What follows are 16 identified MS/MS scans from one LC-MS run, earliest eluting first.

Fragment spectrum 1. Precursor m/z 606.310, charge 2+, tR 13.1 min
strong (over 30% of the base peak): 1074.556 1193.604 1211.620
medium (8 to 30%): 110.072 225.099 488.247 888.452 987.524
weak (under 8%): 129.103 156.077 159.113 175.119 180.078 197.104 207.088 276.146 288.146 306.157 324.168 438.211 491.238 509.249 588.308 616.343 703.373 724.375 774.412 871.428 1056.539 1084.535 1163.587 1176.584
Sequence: HSVNASKPSER
Match probability: 99%
Calculated mass: 1210.6054 Da
Intensity explained: 80%
Measured neutral mass: 1210.605 Da
Residues whose order the peaks leave open: P8-E10
Ions assigned:
175.119  y_1 +R
488.247  y_4 +PSE
616.343  y_5 +K
703.373  y_6 +S
774.412  y_7 +A
888.452  y_8 +N
987.524  y_9 +V
1074.556  y_10 +S
225.099  b_2 +HS
324.168  b_3 +V
438.211  b_4 +N
509.249  b_5 +A
724.375  b_7 +SK
871.428  y_8-NH3
1056.539  y_10-H2O
207.088  b_2-H2O
306.157  b_3-H2O
491.238  b_5-H2O
197.104  a_2
1211.620  precursor
110.072  imm H

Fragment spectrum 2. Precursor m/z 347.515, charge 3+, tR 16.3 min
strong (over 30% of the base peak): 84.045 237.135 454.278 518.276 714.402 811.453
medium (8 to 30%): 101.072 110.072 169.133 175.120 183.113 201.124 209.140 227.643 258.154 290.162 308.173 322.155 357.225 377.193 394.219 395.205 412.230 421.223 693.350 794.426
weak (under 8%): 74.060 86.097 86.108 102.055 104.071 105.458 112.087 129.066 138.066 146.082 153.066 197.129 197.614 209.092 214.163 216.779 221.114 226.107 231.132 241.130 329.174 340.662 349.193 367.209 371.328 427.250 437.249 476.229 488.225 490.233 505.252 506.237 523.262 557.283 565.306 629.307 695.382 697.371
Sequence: HVASQPVM(+15.99)R
Match probability: 99%
Calculated mass: 1039.5233 Da
Intensity explained: 56%
Measured neutral mass: 1039.523 Da
Residues whose order the peaks leave open: H1-V2
Ions assigned:
175.120  y_1 +R
322.155  y_2 +M(+15.99)
421.223  y_3 +V
518.276  y_4 +P
237.135  b_2 +HV
308.173  b_3 +A
395.205  b_4 +S
523.262  b_5 +Q
258.154  y_2-CH4SO
153.066  y_2-NH3 2+
357.225  y_3-CH4SO
454.278  y_4-CH4SO
629.307  y_5-NH3
290.162  b_3-H2O
377.193  b_4-H2O
505.252  b_5-H2O
506.237  b_5-NH3
209.140  a_2
367.209  a_4
84.045  imm Q-NH3
101.072  imm Q
110.072  imm H
112.087  imm R-NH3

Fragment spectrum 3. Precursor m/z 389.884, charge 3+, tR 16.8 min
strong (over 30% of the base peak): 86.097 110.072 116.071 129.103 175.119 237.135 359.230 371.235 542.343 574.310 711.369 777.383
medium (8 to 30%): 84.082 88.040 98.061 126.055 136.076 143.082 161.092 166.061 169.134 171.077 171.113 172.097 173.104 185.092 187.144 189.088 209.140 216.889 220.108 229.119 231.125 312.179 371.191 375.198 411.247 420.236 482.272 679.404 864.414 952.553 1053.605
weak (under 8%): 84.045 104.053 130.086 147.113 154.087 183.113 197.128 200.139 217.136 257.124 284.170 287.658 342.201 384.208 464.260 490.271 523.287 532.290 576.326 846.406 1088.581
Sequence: NTIKHYVHR
Match probability: 99%
Calculated mass: 1166.6309 Da
Intensity explained: 34%
Measured neutral mass: 1166.630 Da
Residues whose order the peaks leave open: none
Ions assigned:
175.119  y_1 +R
312.179  y_2 +H
411.247  y_3 +V
574.310  y_4 +Y
287.658  y_4 2+
711.369  y_5 +H
420.236  y_6 2+ +K
952.553  y_7 +I
1053.605  y_8 +T
576.326  b_5-H2O
384.208  precursor-NH3 3+
84.082  imm K-NH3
86.097  imm L/I
110.072  imm H
136.076  imm Y

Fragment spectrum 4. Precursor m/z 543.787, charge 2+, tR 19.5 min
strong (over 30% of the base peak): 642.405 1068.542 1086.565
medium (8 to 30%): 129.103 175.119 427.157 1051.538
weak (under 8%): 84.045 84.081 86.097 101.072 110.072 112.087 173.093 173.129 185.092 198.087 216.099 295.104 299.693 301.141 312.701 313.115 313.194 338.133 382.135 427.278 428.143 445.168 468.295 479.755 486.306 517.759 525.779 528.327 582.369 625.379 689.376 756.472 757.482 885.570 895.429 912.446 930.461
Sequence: QSNDPTLRR
Match probability: 99%
Calculated mass: 1085.5578 Da
Intensity explained: 69%
Measured neutral mass: 1085.559 Da
Residues whose order the peaks leave open: N3-D4, P5-R8
Ions assigned:
175.119  y_1 +R
642.405  y_5
479.755  y_8 2+ +SND
216.099  b_2 +QS
445.168  b_4 +ND
912.446  b_8
427.278  y_3-NH3
528.327  y_4-NH3
625.379  y_5-NH3
312.701  y_5-H2O 2+
313.194  y_5-NH3 2+
198.087  b_2-H2O
313.115  b_3-NH3
427.157  b_4-H2O
428.143  b_4-NH3
895.429  b_8-NH3
101.072  a_1
1086.565  precursor
468.295  internal-PTLR
84.045  imm Q-NH3
86.097  imm L/I
112.087  imm R-NH3

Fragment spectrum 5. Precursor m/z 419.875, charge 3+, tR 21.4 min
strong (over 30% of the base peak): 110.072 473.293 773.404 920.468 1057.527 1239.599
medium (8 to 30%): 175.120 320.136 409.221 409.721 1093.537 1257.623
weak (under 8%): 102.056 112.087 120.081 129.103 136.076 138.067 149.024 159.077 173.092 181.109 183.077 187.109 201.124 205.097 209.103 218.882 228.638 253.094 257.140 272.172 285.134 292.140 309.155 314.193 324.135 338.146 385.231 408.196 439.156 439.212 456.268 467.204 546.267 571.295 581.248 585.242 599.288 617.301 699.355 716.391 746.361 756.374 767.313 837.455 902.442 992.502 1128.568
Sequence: EAHFGGADAARR
Match probability: 99%
Calculated mass: 1256.6010 Da
Intensity explained: 72%
Measured neutral mass: 1256.603 Da
Residues whose order the peaks leave open: G6-D8, A9-R11
Ions assigned:
175.120  y_1 +R
473.293  y_4 +AAR
716.391  y_7 +GAD
773.404  y_8 +G
920.468  y_9 +F
1057.527  y_10 +H
1128.568  y_11 +A
338.146  b_3 +EAH
314.193  y_2-NH3
385.231  y_3-NH3
456.268  y_4-NH3
228.638  y_4-NH3 2+
571.295  y_5-NH3
699.355  y_7-NH3
756.374  y_8-NH3
183.077  b_2-H2O
320.136  b_3-H2O
467.204  b_4-H2O
581.248  b_6-H2O
767.313  b_8-H2O
102.056  a_1
173.092  a_2
181.109  internal-AH-CO
205.097  internal-FG
209.103  internal-AH
257.140  internal-HF-CO
285.134  internal-HF
110.072  imm H
112.087  imm R-NH3
120.081  imm F

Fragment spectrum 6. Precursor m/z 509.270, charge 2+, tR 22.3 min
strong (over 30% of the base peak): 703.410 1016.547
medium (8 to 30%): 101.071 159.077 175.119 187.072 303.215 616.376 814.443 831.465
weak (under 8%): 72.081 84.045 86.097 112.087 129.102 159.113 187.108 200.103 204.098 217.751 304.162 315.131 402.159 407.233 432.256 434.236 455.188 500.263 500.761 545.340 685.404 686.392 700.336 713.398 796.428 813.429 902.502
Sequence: DAQSAIEKR
Match probability: 99%
Calculated mass: 1016.5251 Da
Intensity explained: 57%
Measured neutral mass: 1016.525 Da
Residues whose order the peaks leave open: none
Ions assigned:
175.119  y_1 +R
303.215  y_2 +K
432.256  y_3 +E
545.340  y_4 +I
616.376  y_5 +A
703.410  y_6 +S
831.465  y_7 +Q
902.502  y_8 +A
187.072  b_2 +DA
315.131  b_3 +Q
402.159  b_4 +S
685.404  y_6-H2O
686.392  y_6-NH3
814.443  y_7-NH3
407.233  y_7-H2O 2+
455.188  b_5-H2O
159.077  a_2
500.263  precursor-H2O 2+
500.761  precursor-NH3 2+
200.103  internal-AQ
84.045  imm E-H2O
86.097  imm L/I
101.071  imm Q
112.087  imm R-NH3

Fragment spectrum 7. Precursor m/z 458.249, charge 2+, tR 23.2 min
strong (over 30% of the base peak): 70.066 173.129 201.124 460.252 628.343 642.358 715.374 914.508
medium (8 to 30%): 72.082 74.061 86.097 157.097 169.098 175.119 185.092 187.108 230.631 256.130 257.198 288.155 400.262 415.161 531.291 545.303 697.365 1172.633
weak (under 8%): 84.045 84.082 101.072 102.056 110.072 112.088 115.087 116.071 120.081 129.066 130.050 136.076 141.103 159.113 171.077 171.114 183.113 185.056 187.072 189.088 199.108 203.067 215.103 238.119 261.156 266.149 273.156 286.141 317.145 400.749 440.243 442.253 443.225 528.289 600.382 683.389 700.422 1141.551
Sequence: TVSPAPTSR
Match probability: 99%
Calculated mass: 914.4821 Da
Intensity explained: 67%
Measured neutral mass: 914.483 Da
Residues whose order the peaks leave open: T1-V2, P6-S8
Ions assigned:
175.119  y_1 +R
460.252  y_4 +PTS
230.631  y_4 2+
531.291  y_5 +A
266.149  y_5 2+
628.343  y_6 +P
715.374  y_7 +S
201.124  b_2 +TV
288.155  b_3 +S
443.225  y_4-NH3
697.365  y_7-H2O
183.113  b_2-H2O
74.061  a_1
173.129  a_2
141.103  internal-PA-CO
157.097  internal-SP-CO
159.113  internal-VS-CO
169.098  internal-PA
171.077  internal-TS-H2O
171.114  internal-PT-CO
185.092  internal-SP
187.108  internal-VS
189.088  internal-TS
199.108  internal-PT
238.119  internal-SPA-H2O
256.130  internal-SPA
286.141  internal-PTS
70.066  imm P
72.082  imm V
112.088  imm R-NH3

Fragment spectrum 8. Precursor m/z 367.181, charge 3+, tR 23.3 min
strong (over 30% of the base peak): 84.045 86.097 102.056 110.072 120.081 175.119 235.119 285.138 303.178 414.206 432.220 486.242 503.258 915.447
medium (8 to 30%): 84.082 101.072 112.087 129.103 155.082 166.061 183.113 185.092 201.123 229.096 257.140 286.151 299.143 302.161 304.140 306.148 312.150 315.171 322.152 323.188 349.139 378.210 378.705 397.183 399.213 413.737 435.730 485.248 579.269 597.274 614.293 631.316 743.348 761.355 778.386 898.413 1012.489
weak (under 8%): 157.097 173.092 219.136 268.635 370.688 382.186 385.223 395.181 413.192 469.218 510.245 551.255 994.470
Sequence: SPHFQAEQR
Match probability: 99%
Calculated mass: 1098.5207 Da
Intensity explained: 65%
Measured neutral mass: 1098.521 Da
Residues whose order the peaks leave open: none
Ions assigned:
175.119  y_1 +R
303.178  y_2 +Q
432.220  y_3 +E
503.258  y_4 +A
631.316  y_5 +Q
778.386  y_6 +F
915.447  y_7 +H
1012.489  y_8 +P
185.092  b_2 +SP
322.152  b_3 +H
469.218  b_4 +F
597.274  b_5 +Q
299.143  b_5 2+
286.151  y_2-NH3
414.206  y_3-H2O
485.248  y_4-H2O
614.293  y_5-NH3
761.355  y_6-NH3
898.413  y_7-NH3
304.140  b_3-H2O
579.269  b_5-H2O
157.097  a_2
235.119  internal-PH
382.186  internal-PHF
413.192  internal-HFQ
510.245  internal-PHFQ
84.045  imm E-H2O
101.072  imm Q
102.056  imm E
110.072  imm H
112.087  imm R-NH3
120.081  imm F

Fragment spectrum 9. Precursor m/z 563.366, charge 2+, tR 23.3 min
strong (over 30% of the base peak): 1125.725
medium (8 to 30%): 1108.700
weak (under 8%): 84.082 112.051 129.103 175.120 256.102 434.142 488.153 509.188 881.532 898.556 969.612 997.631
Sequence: KVVQVIRQR
Match probability: 90%
Calculated mass: 1124.7142 Da
Intensity explained: 82%
Measured neutral mass: 1124.717 Da
Residues whose order the peaks leave open: V3-Q8
Ions assigned:
175.120  y_1 +R
898.556  y_7
997.631  y_8 +V
881.532  y_7-NH3
1125.725  precursor
84.082  imm K-NH3

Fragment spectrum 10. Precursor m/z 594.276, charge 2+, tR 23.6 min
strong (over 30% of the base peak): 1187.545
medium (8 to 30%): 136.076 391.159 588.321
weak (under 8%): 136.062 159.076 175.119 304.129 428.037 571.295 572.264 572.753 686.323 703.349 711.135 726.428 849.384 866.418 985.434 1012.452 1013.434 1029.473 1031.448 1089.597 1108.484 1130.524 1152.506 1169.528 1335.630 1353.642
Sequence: GTYYDGARER
Match probability: 99%
Calculated mass: 1186.5367 Da
Intensity explained: 75%
Measured neutral mass: 1186.537 Da
Residues whose order the peaks leave open: G6-E9
Ions assigned:
175.119  y_1 +R
588.321  y_5
703.349  y_6 +D
866.418  y_7 +Y
1029.473  y_8 +Y
1130.524  y_9 +T
159.076  b_2 +GT
1013.434  b_9
571.295  y_5-NH3
686.323  y_6-NH3
849.384  y_7-NH3
1012.452  y_8-NH3
304.129  b_3-H2O
985.434  a_9
1187.545  precursor
136.076  imm Y

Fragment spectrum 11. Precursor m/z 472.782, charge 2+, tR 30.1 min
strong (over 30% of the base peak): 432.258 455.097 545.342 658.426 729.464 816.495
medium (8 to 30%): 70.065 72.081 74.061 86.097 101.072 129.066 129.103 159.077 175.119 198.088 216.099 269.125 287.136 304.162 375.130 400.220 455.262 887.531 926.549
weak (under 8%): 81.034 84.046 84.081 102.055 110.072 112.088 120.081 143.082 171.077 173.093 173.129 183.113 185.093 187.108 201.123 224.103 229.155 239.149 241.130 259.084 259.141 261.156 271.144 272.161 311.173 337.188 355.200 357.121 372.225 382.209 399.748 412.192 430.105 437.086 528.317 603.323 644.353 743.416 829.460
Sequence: GASALIKER
Match probability: 99%
Calculated mass: 943.5451 Da
Intensity explained: 70%
Measured neutral mass: 943.549 Da
Residues whose order the peaks leave open: none
Ions assigned:
175.119  y_1 +R
304.162  y_2 +E
432.258  y_3 +K
545.342  y_4 +I
658.426  y_5 +L
729.464  y_6 +A
816.495  y_7 +S
887.531  y_8 +A
129.066  b_2 +GA
216.099  b_3 +S
287.136  b_4 +A
400.220  b_5 +L
528.317  y_4-NH3
399.748  y_7-H2O 2+
198.088  b_3-H2O
269.125  b_4-H2O
382.209  b_5-H2O
101.072  a_2
259.141  a_4
372.225  a_5
159.077  internal-AS
272.161  internal-SAL
84.046  imm E-H2O
84.081  imm K-NH3
86.097  imm L/I
102.055  imm E
112.088  imm R-NH3

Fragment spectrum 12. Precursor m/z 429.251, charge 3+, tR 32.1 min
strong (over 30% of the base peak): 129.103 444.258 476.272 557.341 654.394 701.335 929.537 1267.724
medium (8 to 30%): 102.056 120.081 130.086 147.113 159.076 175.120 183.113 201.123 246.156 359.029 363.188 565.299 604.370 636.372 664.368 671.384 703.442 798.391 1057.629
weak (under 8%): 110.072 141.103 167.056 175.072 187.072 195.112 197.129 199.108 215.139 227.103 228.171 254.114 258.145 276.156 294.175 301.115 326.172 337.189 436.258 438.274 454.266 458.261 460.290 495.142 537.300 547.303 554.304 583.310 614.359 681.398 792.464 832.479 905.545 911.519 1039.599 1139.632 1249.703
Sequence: EVKPEVKISEK
Match probability: 99%
Calculated mass: 1284.7289 Da
Intensity explained: 42%
Measured neutral mass: 1284.731 Da
Residues whose order the peaks leave open: E1-V2
Ions assigned:
147.113  y_1 +K
276.156  y_2 +E
363.188  y_3 +S
476.272  y_4 +I
604.370  y_5 +K
703.442  y_6 +V
832.479  y_7 +E
929.537  y_8 +P
1057.629  y_9 +K
454.266  b_4
583.310  b_5 +E
1139.632  b_10
129.103  y_1-H2O
130.086  y_1-NH3
258.145  y_2-H2O
458.261  y_4-H2O
294.175  y_5-NH3 2+
911.519  y_8-H2O
436.258  b_4-H2O
565.299  b_5-H2O
664.368  b_6-H2O
792.464  b_7-H2O
905.545  b_8-H2O
102.056  a_1
201.123  a_2
326.172  internal-PEV

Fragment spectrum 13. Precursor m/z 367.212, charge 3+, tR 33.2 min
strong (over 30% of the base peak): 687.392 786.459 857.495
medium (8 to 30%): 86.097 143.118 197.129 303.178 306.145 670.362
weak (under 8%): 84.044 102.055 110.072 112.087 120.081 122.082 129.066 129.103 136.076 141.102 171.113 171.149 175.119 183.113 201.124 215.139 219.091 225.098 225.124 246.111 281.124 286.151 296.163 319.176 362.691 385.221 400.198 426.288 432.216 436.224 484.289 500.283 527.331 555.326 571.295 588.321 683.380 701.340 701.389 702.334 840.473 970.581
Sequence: ELAVVREQR
Match probability: 99%
Calculated mass: 1098.6146 Da
Intensity explained: 77%
Measured neutral mass: 1098.614 Da
Residues whose order the peaks leave open: none
Ions assigned:
175.119  y_1 +R
303.178  y_2 +Q
432.216  y_3 +E
588.321  y_4 +R
687.392  y_5 +V
786.459  y_6 +V
857.495  y_7 +A
970.581  y_8 +L
286.151  y_2-NH3
571.295  y_4-NH3
670.362  y_5-NH3
385.221  y_6-NH3 2+
840.473  y_7-NH3
225.124  b_2-H2O
296.163  b_3-H2O
102.055  a_1
215.139  a_2
143.118  internal-AV-CO
171.113  internal-AV
484.289  internal-VVRE
84.044  imm E-H2O
86.097  imm L/I
112.087  imm R-NH3

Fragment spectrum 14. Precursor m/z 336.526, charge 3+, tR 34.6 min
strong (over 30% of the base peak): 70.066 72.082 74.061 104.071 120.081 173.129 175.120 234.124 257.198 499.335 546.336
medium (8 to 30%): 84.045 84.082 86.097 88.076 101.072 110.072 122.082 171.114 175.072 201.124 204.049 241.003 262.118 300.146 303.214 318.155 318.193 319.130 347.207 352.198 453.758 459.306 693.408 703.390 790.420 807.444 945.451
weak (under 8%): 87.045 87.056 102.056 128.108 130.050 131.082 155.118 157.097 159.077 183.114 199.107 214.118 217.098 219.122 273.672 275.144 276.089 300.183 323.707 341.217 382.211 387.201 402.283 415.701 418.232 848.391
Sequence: TVNFSGVKR
Match probability: 99%
Calculated mass: 1006.5560 Da
Intensity explained: 49%
Measured neutral mass: 1006.556 Da
Residues whose order the peaks leave open: none
Ions assigned:
175.120  y_1 +R
303.214  y_2 +K
402.283  y_3 +V
459.306  y_4 +G
546.336  y_5 +S
273.672  y_5 2+
693.408  y_6 +F
347.207  y_6 2+
807.444  y_7 +N
453.758  y_8 2+ +V
201.124  b_2 +TV
790.420  y_7-NH3
183.114  b_2-H2O
74.061  a_1
173.129  a_2
157.097  internal-GV
214.118  internal-VN
234.124  internal-NF-CO
262.118  internal-NF
72.082  imm V
84.082  imm K-NH3
87.056  imm N
120.081  imm F

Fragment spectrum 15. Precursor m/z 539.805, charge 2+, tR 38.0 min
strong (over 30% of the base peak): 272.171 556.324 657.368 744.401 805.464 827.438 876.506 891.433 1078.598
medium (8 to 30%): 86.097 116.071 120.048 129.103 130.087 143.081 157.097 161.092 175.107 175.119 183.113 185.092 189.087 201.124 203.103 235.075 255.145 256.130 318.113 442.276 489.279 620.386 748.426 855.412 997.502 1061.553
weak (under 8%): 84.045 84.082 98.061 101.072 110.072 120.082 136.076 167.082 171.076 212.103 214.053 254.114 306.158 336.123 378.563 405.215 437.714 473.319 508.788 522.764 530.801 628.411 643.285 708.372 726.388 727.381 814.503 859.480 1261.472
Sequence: TTAGQFLRGK
Match probability: 99%
Calculated mass: 1077.5931 Da
Intensity explained: 34%
Measured neutral mass: 1077.595 Da
Residues whose order the peaks leave open: G4-Q5, L7-K10
Ions assigned:
473.319  y_4
620.386  y_5 +F
805.464  y_7 +GQ
876.506  y_8 +A
489.279  y_9 2+ +T
203.103  b_2 +TT
129.103  y_1-H2O
130.087  y_1-NH3
859.480  y_8-NH3
185.092  b_2-H2O
256.130  b_3-H2O
175.107  a_2
530.801  precursor-H2O 2+
1078.598  precursor
84.045  imm Q-NH3
84.082  imm K-NH3
86.097  imm L/I
101.072  imm Q
120.082  imm F

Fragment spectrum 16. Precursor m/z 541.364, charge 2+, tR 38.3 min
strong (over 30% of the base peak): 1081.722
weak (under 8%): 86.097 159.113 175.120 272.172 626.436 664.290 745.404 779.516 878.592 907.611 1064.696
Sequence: SVIRPILKR
Match probability: 90%
Calculated mass: 1080.7131 Da
Intensity explained: 91%
Measured neutral mass: 1080.713 Da
Residues whose order the peaks leave open: S1-R4, P5-L7
Ions assigned:
175.120  y_1 +R
626.436  y_5
779.516  b_7
907.611  b_8 +K
878.592  y_7-NH3
159.113  a_2
1081.722  precursor
86.097  imm L/I

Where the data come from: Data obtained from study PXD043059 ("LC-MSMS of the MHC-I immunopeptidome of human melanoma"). Material from Homo sapiens was analysed. The sample: extract: MHC class I immunoprecipitated peptides. These peptides were analyzed without prior protease digestion. Acquisition was done on orbitrap.